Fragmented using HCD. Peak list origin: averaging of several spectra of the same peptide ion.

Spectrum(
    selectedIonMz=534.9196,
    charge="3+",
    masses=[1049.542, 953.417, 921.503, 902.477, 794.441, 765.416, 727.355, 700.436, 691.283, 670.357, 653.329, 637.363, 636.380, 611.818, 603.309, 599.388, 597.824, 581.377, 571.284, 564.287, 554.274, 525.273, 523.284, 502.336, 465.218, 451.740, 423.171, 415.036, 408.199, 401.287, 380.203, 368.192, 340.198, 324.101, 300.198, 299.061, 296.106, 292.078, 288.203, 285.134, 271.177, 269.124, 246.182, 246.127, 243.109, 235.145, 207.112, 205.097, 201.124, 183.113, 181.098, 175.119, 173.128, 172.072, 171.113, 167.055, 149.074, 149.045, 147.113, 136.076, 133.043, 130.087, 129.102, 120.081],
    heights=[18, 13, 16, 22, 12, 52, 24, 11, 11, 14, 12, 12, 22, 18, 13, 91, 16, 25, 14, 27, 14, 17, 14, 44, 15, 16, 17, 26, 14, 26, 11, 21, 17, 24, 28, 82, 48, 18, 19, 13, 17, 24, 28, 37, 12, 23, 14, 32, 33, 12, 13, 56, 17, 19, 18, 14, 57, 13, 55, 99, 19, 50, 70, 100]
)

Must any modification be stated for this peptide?
Yes. What should be reported: carbamidomethylation on C2.

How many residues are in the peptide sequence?
Length: 12 residues.

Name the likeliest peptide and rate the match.
1. MC(cam)YVFHQDYIVK 99%

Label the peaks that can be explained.
120.081: Imm-F
129.102: y1-H2O
130.087: y1-NH3
133.043: Imm-C(cam)
136.076: Imm-Y
147.113: y1
246.182: y2
292.078: b2
423.171: int. C(cam)YV
451.740: y7(2+)
525.273: y8(2+)
637.363: y5
727.355: y11-H2O(2+)
765.416: y6
902.477: y7
1049.542: y8

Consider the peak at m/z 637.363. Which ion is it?
The peak at m/z 637.363 belongs to y5, i.e. the last 5 residues (DYIVK), charge 1+.

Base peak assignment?
For m/z 120.081, the assignment is Imm-F: the immonium ion of phenylalanine.

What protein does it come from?
Quinone-dependent D-lactate dehydrogenase (dld, P06149), residues 491 to 502.